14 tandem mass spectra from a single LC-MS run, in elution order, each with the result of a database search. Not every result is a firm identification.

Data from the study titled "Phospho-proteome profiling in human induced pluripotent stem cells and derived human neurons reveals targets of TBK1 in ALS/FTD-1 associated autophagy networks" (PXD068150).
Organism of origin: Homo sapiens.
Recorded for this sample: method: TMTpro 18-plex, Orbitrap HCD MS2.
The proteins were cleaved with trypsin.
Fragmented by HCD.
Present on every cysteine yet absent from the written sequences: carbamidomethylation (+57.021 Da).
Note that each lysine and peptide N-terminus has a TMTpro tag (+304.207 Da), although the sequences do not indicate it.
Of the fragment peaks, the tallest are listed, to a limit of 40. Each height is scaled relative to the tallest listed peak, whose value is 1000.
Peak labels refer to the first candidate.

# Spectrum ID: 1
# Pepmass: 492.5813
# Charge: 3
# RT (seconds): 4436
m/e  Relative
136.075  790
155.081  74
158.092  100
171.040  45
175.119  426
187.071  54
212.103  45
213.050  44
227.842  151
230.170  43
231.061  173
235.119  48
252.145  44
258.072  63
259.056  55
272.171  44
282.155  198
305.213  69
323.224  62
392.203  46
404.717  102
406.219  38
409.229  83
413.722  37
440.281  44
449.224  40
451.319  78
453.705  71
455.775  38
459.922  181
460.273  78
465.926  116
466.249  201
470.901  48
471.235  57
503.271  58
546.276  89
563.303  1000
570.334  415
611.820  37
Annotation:
Y immonium: 136.075
y1: 175.119
y5: 570.334
prec-H3PO4^3: 459.922
b4-H3PO4^2: 404.717
y1-NH3: 158.092
b4^2: 453.705
tag ion: 305.213
a1: 440.281
Shortlist: {"YRS[Phospho]DPNLAR": "65%", "Y[Phospho]RSDPNLAR": "10%"}
The site of the modification is ambiguous.

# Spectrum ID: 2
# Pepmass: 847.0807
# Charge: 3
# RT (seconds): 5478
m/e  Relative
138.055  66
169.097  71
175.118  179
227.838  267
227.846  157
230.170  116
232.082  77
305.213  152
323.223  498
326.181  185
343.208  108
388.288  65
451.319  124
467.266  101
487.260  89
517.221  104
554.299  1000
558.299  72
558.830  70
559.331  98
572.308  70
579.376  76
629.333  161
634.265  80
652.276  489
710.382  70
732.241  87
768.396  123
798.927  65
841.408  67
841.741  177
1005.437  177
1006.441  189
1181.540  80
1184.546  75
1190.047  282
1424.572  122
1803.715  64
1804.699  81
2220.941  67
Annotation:
y10 13C: 1006.441
y3-NH3: 326.181
y1: 175.118
prec-NH3^3 13C: 841.741
y10: 1005.437
y7: 629.333
tag ion: 305.213
y3: 343.208
y5: 487.260
y6: 558.299
b7^2: 710.382
b4^2: 558.830
prec-NH3^3: 841.408
Shortlist: {"KSYESSEDCSEAAGSPAR": "90%"}
Modifications: only the fixed ones | Elemental formula: C92[13C]14H169N25[15N]4O40S | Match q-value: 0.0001

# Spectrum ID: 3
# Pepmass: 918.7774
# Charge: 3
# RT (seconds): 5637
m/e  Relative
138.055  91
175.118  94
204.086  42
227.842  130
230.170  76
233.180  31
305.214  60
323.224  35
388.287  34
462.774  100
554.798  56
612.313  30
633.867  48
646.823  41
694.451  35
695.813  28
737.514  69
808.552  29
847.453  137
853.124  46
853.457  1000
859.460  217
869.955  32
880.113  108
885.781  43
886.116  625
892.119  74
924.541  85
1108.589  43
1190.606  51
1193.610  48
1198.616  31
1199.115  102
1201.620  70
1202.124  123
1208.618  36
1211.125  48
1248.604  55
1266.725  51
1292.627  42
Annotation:
prec-H3PO4^3: 886.116
y5^2: 462.774
y1: 175.118
y5: 924.541
b1: 737.514
tag ion: 305.214
y7-H3PO4^2: 554.798
b6: 1266.725
b6^2: 633.867
y7-H3PO4: 1108.589
y3: 694.451
y8-H3PO4^2: 612.313
b2: 808.552
y9-H3PO4^2: 695.813
Shortlist: {"KAQTNDS[Phospho]DS[Phospho]DTESKR": "99%"}
Modifications: phosphorylation on S7 and phosphorylation on S9 | Elemental formula: C88[13C]21H185N25[15N]6O46P2 | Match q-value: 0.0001

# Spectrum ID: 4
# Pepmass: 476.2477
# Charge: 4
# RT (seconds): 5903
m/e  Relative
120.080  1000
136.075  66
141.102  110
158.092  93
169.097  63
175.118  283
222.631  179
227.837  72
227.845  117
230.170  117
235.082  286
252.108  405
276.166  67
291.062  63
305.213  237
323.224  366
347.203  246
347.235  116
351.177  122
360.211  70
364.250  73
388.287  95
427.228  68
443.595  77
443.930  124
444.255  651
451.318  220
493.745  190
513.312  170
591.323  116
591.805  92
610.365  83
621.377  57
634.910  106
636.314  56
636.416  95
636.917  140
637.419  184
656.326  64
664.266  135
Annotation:
F immonium: 120.080
y4: 444.255
y1: 175.118
y3: 347.203
tag ion: 305.213
b6^2: 493.745
y4^2: 222.631
y5: 591.323
internal-PA-CO: 141.102
y1-NH3: 158.092
b8^2: 591.805
y4-NH3: 427.228
y2: 276.166
b9^2: 656.326
internal-PA: 169.097
Shortlist: {"NHVDESPVEFPATR": "99%"}
Modifications: only the fixed ones | Elemental formula: C77[13C]7H129N21[15N]2O27 | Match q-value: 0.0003

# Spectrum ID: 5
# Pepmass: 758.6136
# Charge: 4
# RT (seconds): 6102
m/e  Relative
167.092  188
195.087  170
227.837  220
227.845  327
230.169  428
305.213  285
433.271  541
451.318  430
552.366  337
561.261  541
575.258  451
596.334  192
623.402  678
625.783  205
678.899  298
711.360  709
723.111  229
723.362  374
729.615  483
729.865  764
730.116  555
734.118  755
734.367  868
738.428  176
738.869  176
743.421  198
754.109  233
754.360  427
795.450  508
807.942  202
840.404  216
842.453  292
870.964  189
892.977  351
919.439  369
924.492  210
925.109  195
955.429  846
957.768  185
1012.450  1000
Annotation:
b6: 1012.450
prec-H3PO4^4 13C: 734.367
b5: 955.429
prec-H3PO4^4: 734.118
b3: 711.360
y3: 623.402
b1: 433.271
y5: 795.450
b7^2: 575.258
y1: 451.318
prec-NH3^4: 754.360
y11-H3PO4^2: 892.977
y2: 552.366
y7^2: 678.899
y10-H3PO4^2: 842.453
tag ion: 305.213
prec-H2O^4: 754.109
b4: 840.404
y6: 924.492
b8^2: 625.783
y9^2: 807.942
y8^2: 743.421
b2: 596.334
internal-GH-CO: 167.092
y4: 738.428
internal-GH: 195.087
Shortlist: {"QYDEDGHTS[Phospho]EEKEGDATK": "98%"}
Modifications: phosphorylation on S9 | Elemental formula: C106[13C]21H199N26[15N]6O50P | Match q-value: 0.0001

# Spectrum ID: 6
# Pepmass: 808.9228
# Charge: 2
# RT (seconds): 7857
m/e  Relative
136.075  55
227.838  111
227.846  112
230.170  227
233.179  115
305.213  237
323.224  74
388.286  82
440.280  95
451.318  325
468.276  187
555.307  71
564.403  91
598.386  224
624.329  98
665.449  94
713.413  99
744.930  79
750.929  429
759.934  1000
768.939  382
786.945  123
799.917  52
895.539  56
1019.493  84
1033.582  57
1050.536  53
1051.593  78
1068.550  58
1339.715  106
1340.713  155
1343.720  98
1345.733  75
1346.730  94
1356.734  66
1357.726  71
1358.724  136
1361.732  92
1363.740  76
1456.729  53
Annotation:
prec-H3PO4^2: 759.934
y1: 451.318
tag ion: 305.213
b1: 468.276
b3-H3PO4: 624.329
a1: 440.280
y3: 665.449
y2: 564.403
y7-H3PO4: 1051.593
b2: 555.307
b7-H3PO4: 1068.550
y5: 895.539
Y immonium: 136.075
prec-H2O^2: 799.917
Shortlist: {"YSS[Phospho]TETLK": "98%"}
Modifications: phosphorylation on S3 | Elemental formula: C56[13C]14H116N11[15N]4O25P

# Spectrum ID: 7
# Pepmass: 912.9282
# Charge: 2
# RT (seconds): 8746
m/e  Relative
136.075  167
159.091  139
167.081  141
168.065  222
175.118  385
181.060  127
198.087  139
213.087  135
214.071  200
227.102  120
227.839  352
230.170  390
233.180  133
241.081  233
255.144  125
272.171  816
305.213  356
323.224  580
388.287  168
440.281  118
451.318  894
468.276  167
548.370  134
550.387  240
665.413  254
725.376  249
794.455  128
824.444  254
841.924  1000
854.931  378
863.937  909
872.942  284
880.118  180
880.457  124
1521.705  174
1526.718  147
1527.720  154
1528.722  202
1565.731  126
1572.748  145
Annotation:
prec-H3PO4^2: 863.937
y2: 272.171
y1: 175.118
tag ion: 305.213
b4: 824.444
b3: 725.376
Y immonium: 136.075
b1: 468.276
W immonium: 159.091
y2-NH3: 255.144
a1: 440.281
Shortlist: {"YQEVWTSSTS[Phospho]PR": "55%", "YQEVWT[Phospho]SSTSPR": "10%", "YQEVWTS[Phospho]STSPR": "10%", "YQEVWTSS[Phospho]TSPR": "5%"}
The site of the modification is ambiguous.

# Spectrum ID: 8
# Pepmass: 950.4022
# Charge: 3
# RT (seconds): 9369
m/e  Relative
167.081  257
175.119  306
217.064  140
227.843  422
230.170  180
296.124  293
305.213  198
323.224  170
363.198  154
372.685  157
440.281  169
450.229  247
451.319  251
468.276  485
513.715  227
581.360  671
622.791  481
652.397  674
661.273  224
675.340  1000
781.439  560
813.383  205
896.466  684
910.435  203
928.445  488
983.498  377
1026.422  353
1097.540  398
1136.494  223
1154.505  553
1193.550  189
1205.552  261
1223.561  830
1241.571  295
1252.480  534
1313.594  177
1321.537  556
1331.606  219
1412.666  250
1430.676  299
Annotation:
y6: 675.340
b5: 896.466
b3: 652.397
b2: 581.360
b4: 781.439
y12-H3PO4: 1321.537
y9-H3PO4: 928.445
b1: 468.276
b7: 1097.540
b6: 983.498
y9: 1026.422
y1: 175.119
b10: 1430.676
b10-H2O: 1412.666
y4: 450.229
y9^2: 513.715
y12-H3PO4^2: 661.273
b9: 1331.606
tag ion: 305.213
b9-H2O: 1313.594
a1: 440.281
y7-H3PO4^2: 372.685
y3: 363.198
Shortlist: {"YLAEDSNM[Oxidation]SVPS[Phospho]EPSS[Phospho]PQSSTR": "90%", "YLAEDSNM[Oxidation]SVPS[Phospho]EPS[Phospho]SPQSSTR": "5%"}
The site of the modification is ambiguous.
Modifications: oxidation on M8, phosphorylation on S12 and phosphorylation on S16 | Elemental formula: C105[13C]7H180N28[15N]2O50P2S | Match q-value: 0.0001

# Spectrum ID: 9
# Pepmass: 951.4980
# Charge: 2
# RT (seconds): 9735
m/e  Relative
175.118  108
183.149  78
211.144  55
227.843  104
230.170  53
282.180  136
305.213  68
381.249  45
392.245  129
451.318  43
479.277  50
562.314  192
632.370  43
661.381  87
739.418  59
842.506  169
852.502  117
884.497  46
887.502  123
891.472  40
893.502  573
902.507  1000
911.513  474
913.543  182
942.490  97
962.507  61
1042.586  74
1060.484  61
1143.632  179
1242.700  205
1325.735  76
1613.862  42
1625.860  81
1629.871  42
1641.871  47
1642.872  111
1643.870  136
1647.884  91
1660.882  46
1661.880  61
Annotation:
prec-H3PO4^2: 902.507
y12: 1242.700
b3-H3PO4: 562.314
y9: 913.543
y11: 1143.632
y8: 842.506
internal-API: 282.180
b1: 392.245
y1: 175.118
prec-H2O^2: 942.490
b4-H3PO4: 661.381
internal-PI-CO: 183.149
y13-H3PO4: 1325.735
y10: 1042.586
tag ion: 305.213
b7: 1060.484
b7-H3PO4: 962.507
internal-PI: 211.144
b2: 479.277
internal-PIAV: 381.249
y6: 632.370
b6-H3PO4: 891.472
Shortlist: {"SST[Phospho]VTEAPIAVVTSR": "98%"}
Modifications: phosphorylation on T3 | Elemental formula: C72[13C]7H138N19[15N]2O30P

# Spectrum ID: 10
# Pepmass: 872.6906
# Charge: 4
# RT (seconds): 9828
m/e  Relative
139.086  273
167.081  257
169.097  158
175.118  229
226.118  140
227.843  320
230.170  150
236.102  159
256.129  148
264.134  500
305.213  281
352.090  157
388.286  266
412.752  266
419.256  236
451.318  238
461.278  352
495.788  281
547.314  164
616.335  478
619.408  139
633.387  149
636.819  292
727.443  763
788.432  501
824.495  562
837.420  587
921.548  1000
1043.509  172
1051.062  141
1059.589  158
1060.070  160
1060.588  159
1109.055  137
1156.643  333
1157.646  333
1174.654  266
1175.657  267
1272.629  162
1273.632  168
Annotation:
y8: 921.548
y6: 727.443
b9^2: 837.420
y7: 824.495
b9-H3PO4^2: 788.432
b3-H3PO4: 616.335
y8^2: 461.278
y11^2: 636.819
y9-H3PO4^2: 495.788
tag ion: 305.213
y11-H3PO4 13C: 1175.657
y11-H3PO4: 1174.654
y7^2: 412.752
b1: 419.256
y1: 175.118
y11 13C: 1273.632
b2: 547.314
y11: 1272.629
internal-PA: 169.097
internal-PSS[Phospho]: 352.090
internal-AEK: 633.387
internal-PAS: 256.129
internal-PQ: 226.118
Shortlist: {"NQS[Phospho]PTEAEKPASSSLPSS[Phospho]PPPQLLTR": "85%"}
Modifications: phosphorylation on S3 and phosphorylation on S18 | Elemental formula: C132[13C]14H243N35[15N]4O54P2

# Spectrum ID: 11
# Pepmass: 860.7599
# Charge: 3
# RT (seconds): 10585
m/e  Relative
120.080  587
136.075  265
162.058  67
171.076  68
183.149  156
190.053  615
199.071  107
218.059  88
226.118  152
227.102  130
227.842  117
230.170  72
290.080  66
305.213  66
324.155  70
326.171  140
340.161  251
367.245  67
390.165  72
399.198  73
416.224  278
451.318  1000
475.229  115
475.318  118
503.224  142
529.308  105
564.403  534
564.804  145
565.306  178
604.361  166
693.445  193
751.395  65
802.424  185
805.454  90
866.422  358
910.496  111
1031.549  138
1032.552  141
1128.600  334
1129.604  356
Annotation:
b5: 866.422
y10 13C: 1129.604
y10: 1128.600
y4: 416.224
Y immonium: 136.075
b5-CH4SO: 802.424
y10^2 13C: 565.306
b3: 604.361
y10^2: 564.804
y9 13C: 1032.552
internal-DPI: 326.171
y9: 1031.549
b2: 475.318
y5: 529.308
y7: 805.454
y4-NH3: 399.198
internal-LEM[Oxidation]: 390.165
internal-PPE: 324.155
tag ion: 305.213
b4: 751.395
Shortlist: {"GLEM[Oxidation]DPIDCTPPEYILPGSR": "90%"}
Modifications: oxidation on M4 | Elemental formula: C106[13C]7H179N25[15N]2O37S2 | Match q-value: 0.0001

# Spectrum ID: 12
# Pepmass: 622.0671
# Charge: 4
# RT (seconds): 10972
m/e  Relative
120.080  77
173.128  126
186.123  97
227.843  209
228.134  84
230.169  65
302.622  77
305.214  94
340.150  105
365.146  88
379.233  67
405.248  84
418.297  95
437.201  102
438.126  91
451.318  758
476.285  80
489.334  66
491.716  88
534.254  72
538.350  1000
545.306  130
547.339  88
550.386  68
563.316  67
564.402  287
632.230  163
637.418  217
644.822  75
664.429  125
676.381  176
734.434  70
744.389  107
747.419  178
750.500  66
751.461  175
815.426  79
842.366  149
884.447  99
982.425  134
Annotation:
y1: 451.318
y2: 564.402
b4: 747.419
b3: 676.381
b1: 418.297
tag ion: 305.214
b2: 547.339
y4: 750.500
Shortlist: {"LEEAM[Oxidation]S[Phospho]ELTM[Oxidation]PSSVLK": "35%", "LEEAM[Oxidation]SELTM[Oxidation]PS[Phospho]SVLK": "30%", "LEEAM[Oxidation]SELT[Phospho]M[Oxidation]PSSVLK": "20%"}
The site of the modification is ambiguous.

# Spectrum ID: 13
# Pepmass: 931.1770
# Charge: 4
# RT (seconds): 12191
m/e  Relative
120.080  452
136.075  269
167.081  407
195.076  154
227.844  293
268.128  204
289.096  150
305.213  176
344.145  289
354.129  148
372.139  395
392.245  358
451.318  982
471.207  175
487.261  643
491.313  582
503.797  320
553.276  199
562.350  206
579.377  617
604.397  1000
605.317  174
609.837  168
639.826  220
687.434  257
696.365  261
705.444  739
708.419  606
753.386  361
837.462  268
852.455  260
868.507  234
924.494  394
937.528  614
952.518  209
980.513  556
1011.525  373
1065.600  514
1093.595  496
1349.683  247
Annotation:
b3: 604.397
y1: 451.318
b4: 705.444
y2: 579.377
b6-H3PO4: 937.528
y3: 708.419
b2: 491.313
F immonium: 120.080
y5: 924.494
y6: 1011.525
b1: 392.245
Y immonium: 136.075
y4: 837.462
b4-H2O: 687.434
y10-H3PO4: 1349.683
b5: 868.507
y9-H3PO4^2: 639.826
y2-NH3: 562.350
tag ion: 305.213
y8^2: 605.317
internal-CQ: 289.096
Shortlist: {"SVITYS[Phospho]PTTGTCQM[Oxidation]SLFAS[Phospho]PTSSEEQK": "90%"}
Modifications: phosphorylation on S6, oxidation on M14 and phosphorylation on S19 | Elemental formula: C140[13C]14H249N33[15N]4O60P2S2

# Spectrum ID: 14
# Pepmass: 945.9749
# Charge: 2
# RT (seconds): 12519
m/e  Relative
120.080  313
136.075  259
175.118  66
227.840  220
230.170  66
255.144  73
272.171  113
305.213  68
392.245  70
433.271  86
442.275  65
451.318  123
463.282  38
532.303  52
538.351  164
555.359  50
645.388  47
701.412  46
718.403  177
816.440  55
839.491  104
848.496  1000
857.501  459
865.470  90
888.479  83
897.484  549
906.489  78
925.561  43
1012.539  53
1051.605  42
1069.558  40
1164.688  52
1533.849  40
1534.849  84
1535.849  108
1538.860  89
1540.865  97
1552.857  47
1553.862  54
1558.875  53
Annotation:
y2: 272.171
y2-NH3: 255.144
b1: 392.245
tag ion: 305.213
y1: 175.118
y4: 442.275
b3-H3PO4: 532.303
y5: 555.359
b4-H3PO4: 645.388
b2: 463.282
Shortlist: {"SAS[Phospho]LGS[Phospho]QQLLGLPR": "90%"}
Modifications: phosphorylation on S3 and phosphorylation on S6 | Elemental formula: C69[13C]7H134N20[15N]2O29P2 | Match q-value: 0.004